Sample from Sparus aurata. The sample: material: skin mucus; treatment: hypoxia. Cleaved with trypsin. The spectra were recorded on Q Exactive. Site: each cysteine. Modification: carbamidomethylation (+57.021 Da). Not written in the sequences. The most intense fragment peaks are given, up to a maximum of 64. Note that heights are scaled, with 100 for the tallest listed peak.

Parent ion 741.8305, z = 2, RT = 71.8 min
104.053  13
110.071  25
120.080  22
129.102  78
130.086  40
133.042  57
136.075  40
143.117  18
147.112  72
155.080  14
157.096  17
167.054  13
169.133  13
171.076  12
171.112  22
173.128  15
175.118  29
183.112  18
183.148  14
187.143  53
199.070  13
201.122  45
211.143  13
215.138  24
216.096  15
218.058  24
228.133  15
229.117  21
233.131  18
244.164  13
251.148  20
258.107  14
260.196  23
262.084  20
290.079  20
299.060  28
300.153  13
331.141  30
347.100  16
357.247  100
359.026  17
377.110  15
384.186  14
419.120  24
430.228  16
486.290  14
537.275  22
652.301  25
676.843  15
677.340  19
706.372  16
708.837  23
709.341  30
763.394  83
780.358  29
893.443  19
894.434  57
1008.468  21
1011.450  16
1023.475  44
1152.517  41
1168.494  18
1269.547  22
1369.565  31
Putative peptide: IGCEEMGGYEPLK - firm
Modified residues: only the fixed ones
Theoretical neutral mass: 1481.6531 Da
Precursor mass error: -4.5 ppm
Matched intensity: 48%
Backbone bonds with an ion: 11 of 12
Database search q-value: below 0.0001
Species: Sparus aurata
Residues the ladder does not order: G8-Y9
Peak identities: Imm-M at 104.053; y1-H2O at 129.102; y1-NH3 at 130.086; Imm-C(cam) at 133.042; Imm-Y at 136.075; a2 at 143.117; y1 at 147.112; b2 at 171.112; y2 at 260.196; b3 at 331.141; internal GCE at 347.100; y3 at 357.247; internal CEE at 419.120; y4 at 486.290; y6 at 706.372; y7 at 763.394; y8 at 894.434; y9 at 1023.475; y10 at 1152.517; y12 at 1369.565